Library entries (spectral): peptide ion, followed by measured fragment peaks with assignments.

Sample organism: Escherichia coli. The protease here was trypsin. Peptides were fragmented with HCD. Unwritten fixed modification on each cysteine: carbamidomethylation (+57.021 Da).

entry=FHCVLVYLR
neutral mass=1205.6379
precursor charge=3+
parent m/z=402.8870
m/z | intensidade | atribuição
----- | ----- | -----
120.081 | 10 | Imm-F
123.117 | 15 | 
136.076 | 44 | Imm-Y
156.112 | 9 | 
158.092 | 12 | y1-NH3
173.129 | 13 | 
175.119 | 63 | y1
184.072 | 15 | 
202.108 | 27 | 
213.121 | 10 | 
249.159 | 13 | internal YL-CO
258.622 | 15 | 
277.155 | 12 | internal YL
285.135 | 77 | b2
287.171 | 32 | 
288.204 | 16 | y2
303.801 | 29 | 
315.163 | 9 | 
340.198 | 9 | 
354.158 | 8 | 
372.307 | 9 | 
445.166 | 54 | b3
451.267 | 100 | y3
453.221 | 12 | 
504.331 | 10 | 
544.232 | 36 | b4
550.335 | 71 | y4
557.340 | 39 | 
558.342 | 48 | 
671.425 | 17 | 
Conf.: 0.99

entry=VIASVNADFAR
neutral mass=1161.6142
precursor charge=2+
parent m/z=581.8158
m/z | intensidade | atribuição
----- | ----- | -----
129.103 | 7 | 
133.043 | 5 | 
143.118 | 7 | 
171.113 | 13 | 
173.128 | 5 | 
175.119 | 28 | y1
185.165 | 63 | a2
187.107 | 5 | internal SV
199.180 | 5 | 
213.160 | 28 | b2
303.213 | 4 | 
345.104 | 10 | 
393.225 | 21 | y3
402.283 | 11 | 
496.246 | 5 | 
508.251 | 5 | y4
517.311 | 7 | 
524.759 | 15 | 
579.290 | 8 | y5
604.341 | 25 | 
605.343 | 26 | 
676.305 | 5 | y6-NH3
693.331 | 27 | y6
703.409 | 10 | 
704.414 | 16 | 
705.407 | 4 | 
706.385 | 5 | 
792.400 | 12 | y7
818.435 | 7 | 
819.443 | 14 | 
871.463 | 6 | 
879.431 | 31 | y8
932.468 | 6 | 
933.459 | 5 | 
934.467 | 7 | 
950.469 | 100 | y9
991.491 | 14 | 
1030.487 | 5 | 
1047.508 | 6 | 
1048.510 | 37 | 
Conf.: 0.99

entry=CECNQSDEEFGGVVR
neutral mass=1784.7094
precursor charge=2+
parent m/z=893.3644
m/z | intensidade | atribuição
----- | ----- | -----
129.102 | 5 | 
133.043 | 30 | a1
175.119 | 24 | y1
194.031 | 5 | 
199.053 | 5 | 
199.072 | 13 | 
226.507 | 8 | 
226.532 | 9 | 
230.058 | 5 | 
262.085 | 24 | a2
272.069 | 6 | b2-H2O
273.054 | 7 | 
274.188 | 7 | y2
275.080 | 7 | internal CN
290.081 | 42 | b2
293.905 | 5 | 
303.795 | 5 | 
403.139 | 5 | internal CNQ
450.112 | 29 | b3
473.140 | 6 | 
487.301 | 32 | y5
634.365 | 37 | y6
675.179 | 5 | b5-NH3
763.411 | 29 | y7
829.394 | 22 | 
874.422 | 5 | 
1007.479 | 40 | y9
1044.517 | 6 | 
1076.506 | 5 | y10-H2O
1094.511 | 100 | y10
1205.527 | 24 | y11-NH3
1216.564 | 53 | 
1222.583 | 30 | y11
1319.575 | 5 | y12-NH3
1336.610 | 35 | y12
1337.571 | 7 | 
1479.600 | 14 | y13-NH3
1496.639 | 33 | y13
Conf.: 0.99

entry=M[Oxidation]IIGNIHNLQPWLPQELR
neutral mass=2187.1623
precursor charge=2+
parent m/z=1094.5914
m/z | intensidade | atribuição
----- | ----- | -----
141.102 | 12 | 
169.097 | 14 | 
169.134 | 11 | 
175.119 | 14 | y1
197.128 | 11 | b2-CH4SO
199.108 | 8 | 
227.103 | 9 | 
233.132 | 20 | a2
261.126 | 12 | b2
272.172 | 13 | 
288.202 | 15 | y2
341.145 | 8 | 
374.211 | 13 | b3
600.293 | 12 | 
625.328 | 8 | y5-NH3
642.357 | 68 | y5
731.420 | 10 | b7-CH4SO
755.441 | 13 | y6
765.907 | 7 | y12++
777.391 | 7 | 
795.417 | 9 | b7
845.463 | 8 | b8-CH4SO
909.461 | 8 | b8
941.513 | 8 | y7
958.548 | 12 | b9-CH4SO
1021.542 | 7 | y8-NH3
1022.544 | 9 | b9
1038.573 | 100 | y8
1054.059 | 8 | 
1062.588 | 14 | p-CH4SO++
1086.603 | 22 | b10-CH4SO
1149.609 | 10 | y9-NH3
1150.607 | 14 | b10
1166.630 | 23 | y9
1279.719 | 19 | y10
1393.758 | 30 | y11
1530.821 | 37 | y12
1643.867 | 7 | b14
1814.981 | 10 | y15
1815.910 | 7 | 
Conf.: 0.99